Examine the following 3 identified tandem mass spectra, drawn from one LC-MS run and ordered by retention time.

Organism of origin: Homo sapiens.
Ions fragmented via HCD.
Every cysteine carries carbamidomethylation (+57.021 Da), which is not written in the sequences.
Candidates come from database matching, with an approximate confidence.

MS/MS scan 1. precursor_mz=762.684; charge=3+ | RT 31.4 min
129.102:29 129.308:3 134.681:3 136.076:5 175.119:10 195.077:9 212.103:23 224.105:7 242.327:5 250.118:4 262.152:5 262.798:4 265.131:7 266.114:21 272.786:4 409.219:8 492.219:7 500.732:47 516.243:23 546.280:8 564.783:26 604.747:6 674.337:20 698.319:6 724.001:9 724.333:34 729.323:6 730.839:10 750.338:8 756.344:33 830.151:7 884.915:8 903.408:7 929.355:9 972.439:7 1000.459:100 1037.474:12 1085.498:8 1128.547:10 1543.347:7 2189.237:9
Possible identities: {"PACSGANICQVKPNDQHFSR": 0.90}
Chemical formula: C94H148N32O31S2 | Theoretical neutral mass: 2285.0430 Da | Bonds covered: 8 of 19
Fragment annotation: y8 (1000.459), y8^2 (500.732), y9^2 (564.783), PN internal (212.103), y5 (674.337), y9 (1128.547), y1 (175.119), y3 (409.219), y4 (546.280), y4-NH3^2 (265.131), y8-NH3^2 (492.219), y7 (903.408), y2 (262.152)

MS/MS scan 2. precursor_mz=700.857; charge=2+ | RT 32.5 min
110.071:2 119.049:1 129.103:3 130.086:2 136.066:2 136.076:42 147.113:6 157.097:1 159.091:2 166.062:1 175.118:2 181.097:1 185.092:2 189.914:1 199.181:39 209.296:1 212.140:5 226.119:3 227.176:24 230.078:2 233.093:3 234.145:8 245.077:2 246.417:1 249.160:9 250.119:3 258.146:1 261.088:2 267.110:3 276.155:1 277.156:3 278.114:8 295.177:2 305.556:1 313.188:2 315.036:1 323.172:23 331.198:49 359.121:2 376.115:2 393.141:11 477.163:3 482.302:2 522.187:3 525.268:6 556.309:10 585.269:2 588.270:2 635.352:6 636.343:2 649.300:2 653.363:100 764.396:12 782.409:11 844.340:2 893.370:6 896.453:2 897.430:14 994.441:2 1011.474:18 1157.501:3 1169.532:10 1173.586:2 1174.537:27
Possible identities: {"LLYNDQ[+0.9840]PPQPSK": 0.99}
Chemical formula: C63H97N15O21 | Theoretical neutral mass: 1399.6983 Da | Bonds covered: 9 of 11
Fragment annotation: y6 (653.363), y3 (331.198), immonium Y (136.076), a2 (199.181), y10 (1174.537), b2 (227.176), PPQ internal (323.172), y9 (1011.474), y8 (897.430), y7-H2O (764.396), y7 (782.409), YND internal (393.141), y5 (556.309), LY-CO internal (249.160), YN internal (278.114), y2 (234.145), y1 (147.113), y6-H2O (635.352), PQ internal (226.119), y1-H2O (129.103), LY internal (277.156), YN-CO internal (250.119), YNDQ[+0.9840] internal (522.187), DQ[+0.9840] internal (245.077), NDQ[+0.9840] internal (359.121), ND internal (230.078), y3-H2O (313.188), PS internal (185.092), y9-NH3 (994.441), y1-NH3 (130.086), PS-CO internal (157.097)

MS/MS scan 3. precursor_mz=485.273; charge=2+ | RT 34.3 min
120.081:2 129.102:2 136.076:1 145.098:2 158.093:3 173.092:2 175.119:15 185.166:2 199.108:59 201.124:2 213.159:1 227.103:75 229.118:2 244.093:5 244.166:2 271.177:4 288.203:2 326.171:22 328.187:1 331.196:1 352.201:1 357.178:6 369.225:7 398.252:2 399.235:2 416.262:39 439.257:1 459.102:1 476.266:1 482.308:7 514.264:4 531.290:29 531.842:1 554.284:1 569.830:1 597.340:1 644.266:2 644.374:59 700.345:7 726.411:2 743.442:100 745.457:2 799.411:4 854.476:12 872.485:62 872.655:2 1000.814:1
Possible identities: {"PEVIDQLR": 0.99}
Chemical formula: C42H72N12O14 | Theoretical neutral mass: 968.5291 Da | Bonds covered: 7 of 7
Fragment annotation: y6 (743.442), b2 (227.103), y7 (872.485), a2 (199.108), y5 (644.374), y3 (416.262), y4 (531.290), b3 (326.171), y1 (175.119), y7-H2O (854.476), IDQ internal (357.178), DQ internal (244.093), y2-NH3 (271.177), y4-NH3 (514.264), y1-NH3 (158.093), EV-CO internal (201.124), y2 (288.203), y3-NH3 (399.235), VI-CO internal (185.166), y3-H2O (398.252), y6-NH3 (726.411), EV internal (229.118), b5 (554.284), b4 (439.257), VID internal (328.187), VI internal (213.159), p-H2O^2 (476.266)